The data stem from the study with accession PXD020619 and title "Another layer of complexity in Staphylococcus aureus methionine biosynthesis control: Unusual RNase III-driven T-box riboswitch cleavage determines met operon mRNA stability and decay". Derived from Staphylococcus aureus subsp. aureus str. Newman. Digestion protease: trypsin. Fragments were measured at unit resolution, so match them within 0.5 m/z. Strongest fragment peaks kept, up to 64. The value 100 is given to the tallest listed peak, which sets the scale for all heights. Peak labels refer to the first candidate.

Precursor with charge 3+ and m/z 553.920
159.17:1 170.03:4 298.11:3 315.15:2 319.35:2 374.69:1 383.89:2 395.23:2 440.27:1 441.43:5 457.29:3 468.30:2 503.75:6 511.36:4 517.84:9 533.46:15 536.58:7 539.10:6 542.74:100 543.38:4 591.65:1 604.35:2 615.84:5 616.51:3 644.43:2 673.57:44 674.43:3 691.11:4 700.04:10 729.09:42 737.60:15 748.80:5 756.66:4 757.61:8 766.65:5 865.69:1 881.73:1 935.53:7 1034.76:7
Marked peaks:
298.11 b2-NH3
315.15 b2
395.23 y3
441.43 y7^2
615.84 y9^2
673.57 y10^2
737.60 y11^2
757.61 b11^2
Proposed peptide: WQDYWDENKTFK - 0.99
Mods: none
Elemental formula: C78H102N18O23
Share of listed intensity explained: 24%
Bond coverage: 6 of 11
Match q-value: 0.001
Organism: Staphylococcus aureus
Order not fixed by the main ion series: Y4-W5, D6-K9, T10-F11